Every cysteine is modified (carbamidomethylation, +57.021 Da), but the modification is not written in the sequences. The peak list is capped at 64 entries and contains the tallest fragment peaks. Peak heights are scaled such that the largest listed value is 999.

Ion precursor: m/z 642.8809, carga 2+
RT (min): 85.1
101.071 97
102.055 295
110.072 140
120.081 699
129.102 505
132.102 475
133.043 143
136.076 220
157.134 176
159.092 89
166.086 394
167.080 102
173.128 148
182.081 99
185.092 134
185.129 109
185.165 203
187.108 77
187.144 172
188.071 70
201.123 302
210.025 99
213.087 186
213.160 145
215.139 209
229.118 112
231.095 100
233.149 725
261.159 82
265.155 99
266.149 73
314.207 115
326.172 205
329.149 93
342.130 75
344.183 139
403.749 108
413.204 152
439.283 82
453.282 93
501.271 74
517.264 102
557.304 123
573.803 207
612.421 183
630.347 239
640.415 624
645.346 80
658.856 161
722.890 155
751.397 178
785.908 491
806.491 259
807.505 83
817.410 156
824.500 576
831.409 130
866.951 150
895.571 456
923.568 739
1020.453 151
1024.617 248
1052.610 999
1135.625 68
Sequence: AIVRSLPSVETL (99%)
Chemical formula: C57H101N15O18
Calculated mass: 1283.7449 Da
Explained intensity: 47%
Bonds covered: 6 of 11
Peptide ends: one end was not made by the enzyme
Order not fixed by the main ion series: A1-I2, V3-L6, P7-S8
Identified fragments:
132.102 y1
233.149 y2
645.346 y6
185.129 b2
640.415 b6
824.500 b8
923.568 b9
1052.610 b10
215.139 y2-H2O
344.183 y3-H2O
806.491 b8-H2O
403.749 b8-H2O²⁺
453.282 b9-H2O²⁺
157.134 a2
612.421 a6
895.571 a9
1024.617 a10
413.204 internal-PSVE
102.055 E immonium

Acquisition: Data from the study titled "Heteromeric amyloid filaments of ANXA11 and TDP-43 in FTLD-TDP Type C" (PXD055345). The sample was prepared from Homo sapiens. Sample details: material: prefrontal cortex, sarkosyl-insoluble filament extract; clinical group: FTLD-TDP type C; extract: sarkosyl-insoluble, chymotrypsin digest; fraction: 3. The protein sample was treated with chymotrypsin for digestion. The measurements used Q Exactive Plus as the mass spectrometer and HCD for fragmentation.